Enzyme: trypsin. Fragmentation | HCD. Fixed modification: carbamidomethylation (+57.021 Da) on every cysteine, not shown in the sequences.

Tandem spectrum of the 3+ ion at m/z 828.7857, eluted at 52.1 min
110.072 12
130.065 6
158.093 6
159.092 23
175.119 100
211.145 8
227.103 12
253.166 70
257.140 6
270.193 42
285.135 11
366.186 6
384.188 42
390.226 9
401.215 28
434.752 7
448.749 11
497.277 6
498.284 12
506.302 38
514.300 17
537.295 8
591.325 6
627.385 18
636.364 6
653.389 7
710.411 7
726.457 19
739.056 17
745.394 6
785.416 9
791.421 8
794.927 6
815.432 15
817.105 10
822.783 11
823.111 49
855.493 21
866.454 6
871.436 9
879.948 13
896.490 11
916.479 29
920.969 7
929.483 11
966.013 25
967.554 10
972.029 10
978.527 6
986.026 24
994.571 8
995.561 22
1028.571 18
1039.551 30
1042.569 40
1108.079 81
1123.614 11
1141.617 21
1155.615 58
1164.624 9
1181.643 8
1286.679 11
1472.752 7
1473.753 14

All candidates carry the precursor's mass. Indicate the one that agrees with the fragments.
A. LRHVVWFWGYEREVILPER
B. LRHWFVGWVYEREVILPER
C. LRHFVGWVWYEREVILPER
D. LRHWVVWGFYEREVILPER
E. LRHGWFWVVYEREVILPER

C
Ion types: b and y; matched: 19 for A, 22 for B, 29 for C, 19 for D and 19 for E.

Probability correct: 0.99
Fragment matches:
m/z 175.119: y1
m/z 401.215: y3
m/z 514.300: y4
m/z 627.385: y5
m/z 726.457: y6
m/z 855.493: y7
m/z 506.302: y8 2+
m/z 745.394: y11 2+
m/z 794.927: y12 2+
m/z 916.479: y14 2+
m/z 966.013: y15 2+
m/z 1039.551: y16 2+
m/z 1108.079: y17 2+
m/z 739.056: y17 3+
m/z 270.193: b2
m/z 653.389: b5
m/z 710.411: b6
m/z 896.490: b7
m/z 448.749: b7 2+
m/z 995.561: b8
m/z 498.284: b8 2+
m/z 1181.643: b9
m/z 591.325: b9 2+
m/z 1473.753: b11
m/z 815.432: b12 2+
m/z 879.948: b13 2+
m/z 929.483: b14 2+
m/z 986.026: b15 2+
m/z 1042.569: b16 2+
m/z 1155.615: b18 2+
m/z 158.093: y1-NH3
m/z 384.188: y3-NH3
m/z 497.277: y4-NH3
m/z 994.571: y8-NH3
m/z 1123.614: y9-NH3
m/z 1286.679: y10-NH3
m/z 1472.752: y11-NH3
m/z 253.166: b2-NH3
m/z 390.226: b3-NH3
m/z 537.295: b4-NH3
m/z 636.364: b5-NH3
m/z 978.527: b8-NH3
m/z 871.436: b13-NH3 2+
m/z 920.969: b14-NH3 2+
m/z 822.783: precursor-H2O 3+
m/z 823.111: precursor-NH3 3+
m/z 211.145: int LP
m/z 227.103: int PE
m/z 257.140: int HF-CO
m/z 285.135: int HF
m/z 110.072: imm H
m/z 159.092: imm W